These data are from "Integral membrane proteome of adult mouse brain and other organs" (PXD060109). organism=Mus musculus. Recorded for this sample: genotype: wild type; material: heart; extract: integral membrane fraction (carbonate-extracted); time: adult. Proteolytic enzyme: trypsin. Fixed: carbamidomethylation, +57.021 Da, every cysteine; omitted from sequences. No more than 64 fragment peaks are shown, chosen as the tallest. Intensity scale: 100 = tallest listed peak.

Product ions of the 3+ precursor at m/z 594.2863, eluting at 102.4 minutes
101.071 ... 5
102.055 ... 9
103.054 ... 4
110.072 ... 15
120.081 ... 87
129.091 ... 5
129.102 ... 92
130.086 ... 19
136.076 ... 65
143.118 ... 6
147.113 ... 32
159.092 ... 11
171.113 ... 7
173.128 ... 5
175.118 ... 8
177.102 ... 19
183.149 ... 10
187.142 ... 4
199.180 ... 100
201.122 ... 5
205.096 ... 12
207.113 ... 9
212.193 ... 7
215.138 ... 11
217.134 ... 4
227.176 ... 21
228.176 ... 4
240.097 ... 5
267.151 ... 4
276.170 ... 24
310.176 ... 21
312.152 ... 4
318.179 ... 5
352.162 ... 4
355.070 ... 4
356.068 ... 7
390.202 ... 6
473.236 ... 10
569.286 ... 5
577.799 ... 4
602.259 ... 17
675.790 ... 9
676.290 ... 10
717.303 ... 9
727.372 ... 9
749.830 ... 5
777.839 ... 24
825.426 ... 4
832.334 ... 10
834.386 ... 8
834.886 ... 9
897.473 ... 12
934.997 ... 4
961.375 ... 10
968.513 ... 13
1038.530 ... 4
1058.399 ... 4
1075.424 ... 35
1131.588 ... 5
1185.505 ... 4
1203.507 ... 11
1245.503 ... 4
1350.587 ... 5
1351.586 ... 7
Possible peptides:
1. LLGFFKNEDS(fo)EYYK | highly likely
Elemental formula: C84H117N17O26
Explained intensity: 77%
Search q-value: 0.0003
Protein match: Calsequestrin-2 (Casq2, O09161)
Location: 167-180
Observed mass: 1779.837 Da
Assigned peaks:
mz,ion
102.055,imm E
120.081,imm F
129.102,y1-H2O
130.086,y1-NH3
136.076,imm Y
143.118,internal LG-CO
147.113,y1
171.113,internal LG
177.102,internal GF-CO
199.180,a2
205.096,internal GF
227.176,b2
276.170,internal FK
310.176,y2
318.179,internal LGF
352.162,internal GFF
473.236,y3
602.259,y9²⁺
675.790,y10²⁺
676.290,y10²⁺ M+1
717.303,y5
777.839,y12²⁺
832.334,y6
834.386,y13²⁺
834.886,y13²⁺ M+1
961.375,y7
1058.399,y8-NH3
1075.424,y8
1185.505,y9-H2O
1203.507,y9
1350.587,y10
1351.586,y10 M+1